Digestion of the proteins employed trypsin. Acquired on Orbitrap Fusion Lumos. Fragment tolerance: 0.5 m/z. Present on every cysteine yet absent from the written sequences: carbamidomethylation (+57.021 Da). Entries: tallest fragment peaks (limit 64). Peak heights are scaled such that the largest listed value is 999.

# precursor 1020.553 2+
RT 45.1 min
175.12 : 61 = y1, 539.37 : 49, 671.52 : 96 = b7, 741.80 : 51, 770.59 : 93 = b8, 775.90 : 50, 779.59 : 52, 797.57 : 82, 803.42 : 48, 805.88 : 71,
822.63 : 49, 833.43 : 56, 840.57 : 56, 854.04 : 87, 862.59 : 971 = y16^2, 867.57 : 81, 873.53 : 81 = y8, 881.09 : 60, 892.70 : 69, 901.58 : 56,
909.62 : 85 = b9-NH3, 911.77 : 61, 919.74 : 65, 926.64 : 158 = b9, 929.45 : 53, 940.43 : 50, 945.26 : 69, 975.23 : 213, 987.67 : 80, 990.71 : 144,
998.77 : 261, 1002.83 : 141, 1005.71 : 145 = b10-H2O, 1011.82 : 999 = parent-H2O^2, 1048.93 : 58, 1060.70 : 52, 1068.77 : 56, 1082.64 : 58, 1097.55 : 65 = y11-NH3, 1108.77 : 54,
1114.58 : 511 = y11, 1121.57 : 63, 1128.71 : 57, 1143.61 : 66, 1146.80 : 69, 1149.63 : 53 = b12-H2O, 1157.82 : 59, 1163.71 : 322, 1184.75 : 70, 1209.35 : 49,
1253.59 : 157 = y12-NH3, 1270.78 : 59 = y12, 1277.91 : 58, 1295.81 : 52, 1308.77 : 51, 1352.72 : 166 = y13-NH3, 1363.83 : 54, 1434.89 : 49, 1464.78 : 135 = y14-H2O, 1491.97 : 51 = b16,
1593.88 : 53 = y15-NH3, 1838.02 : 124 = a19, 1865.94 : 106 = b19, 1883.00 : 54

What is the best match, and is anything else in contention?
1. GGSDLKIVRPGSPAGVTCIR - 99%

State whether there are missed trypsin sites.
1 in total, after K6.

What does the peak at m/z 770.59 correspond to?
m/z 770.59 is b8: the first 8 residues (GGSDLKIV), charge 1+.

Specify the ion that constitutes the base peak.
The signal at m/z 1011.82 corresponds to parent-H2O^2, namely the whole peptide after loss of water.

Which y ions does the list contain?
y1, y8, y11, y12 and y16.